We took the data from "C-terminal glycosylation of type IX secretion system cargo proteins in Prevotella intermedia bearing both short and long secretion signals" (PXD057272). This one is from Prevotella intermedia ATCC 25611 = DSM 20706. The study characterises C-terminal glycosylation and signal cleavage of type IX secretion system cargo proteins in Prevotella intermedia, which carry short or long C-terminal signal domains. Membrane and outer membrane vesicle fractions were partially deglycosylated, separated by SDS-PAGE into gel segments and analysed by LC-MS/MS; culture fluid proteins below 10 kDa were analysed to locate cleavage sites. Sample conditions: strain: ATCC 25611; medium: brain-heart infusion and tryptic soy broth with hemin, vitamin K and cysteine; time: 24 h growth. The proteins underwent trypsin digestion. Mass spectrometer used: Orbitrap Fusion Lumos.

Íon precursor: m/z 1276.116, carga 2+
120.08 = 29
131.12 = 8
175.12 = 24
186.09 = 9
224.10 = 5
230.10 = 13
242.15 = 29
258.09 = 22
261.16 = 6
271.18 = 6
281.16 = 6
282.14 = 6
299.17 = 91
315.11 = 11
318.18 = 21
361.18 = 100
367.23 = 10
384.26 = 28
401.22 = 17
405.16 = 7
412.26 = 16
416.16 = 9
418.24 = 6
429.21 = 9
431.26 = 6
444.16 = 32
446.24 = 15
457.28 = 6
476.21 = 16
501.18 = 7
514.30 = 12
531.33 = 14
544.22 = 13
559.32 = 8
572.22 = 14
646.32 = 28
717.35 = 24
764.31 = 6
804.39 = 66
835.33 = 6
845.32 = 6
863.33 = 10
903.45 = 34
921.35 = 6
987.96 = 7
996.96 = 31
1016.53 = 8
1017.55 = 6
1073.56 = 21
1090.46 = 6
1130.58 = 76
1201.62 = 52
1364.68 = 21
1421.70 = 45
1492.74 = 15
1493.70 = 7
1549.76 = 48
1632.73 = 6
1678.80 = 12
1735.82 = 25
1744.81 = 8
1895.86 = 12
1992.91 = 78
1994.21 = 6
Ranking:
#1 LQGLFPC[+57.0215]GEGAGYAGGIVSAGIDGER (99%)
Calculated mass: 2550.2173 Da
Cleavages seen: 22 of 25
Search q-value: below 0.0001
Observed mass: 2550.217 Da
Order not fixed by the main ion series: L1-Q2, G21-I22, G24-E25
Assigned peaks: 120.08 [imm(F)]; 175.12 [y1]; 186.09 [int QG]; 230.10 [int PC[+57.0215]-CO]; 242.15 [b2]; 258.09 [int PC[+57.0215]]; 261.16 [int LF]; 271.18 [a3]; 281.16 [b3-H2O]; 282.14 [b3-NH3]; 299.17 [b3]; 315.11 [int PC[+57.0215]G]; 318.18 [int GLF]; 361.18 [y3]; 384.26 [a4]; 405.16 [int FPC[+57.0215]]; 412.26 [b4]; 444.16 [int PC[+57.0215]GE]; 446.24 [int QGLF]; 476.21 [y4]; 501.18 [int PC[+57.0215]GEG]; 531.33 [a5]; 559.32 [b5]; 572.22 [int PC[+57.0215]GEGA]; 646.32 [y6]; 717.35 [y7]; 804.39 [y8]; 903.45 [y9]; 987.96 [y21-H2O++]; 996.96 [y21++]; 1016.53 [y10]; 1073.56 [y11]; 1130.58 [y12]; 1201.62 [y13]; 1364.68 [y14]; 1421.70 [y15]; 1492.74 [y16]; 1549.76 [y17]; 1678.80 [y18]; 1735.82 [y19]; 1895.86 [y20]; 1992.91 [y21]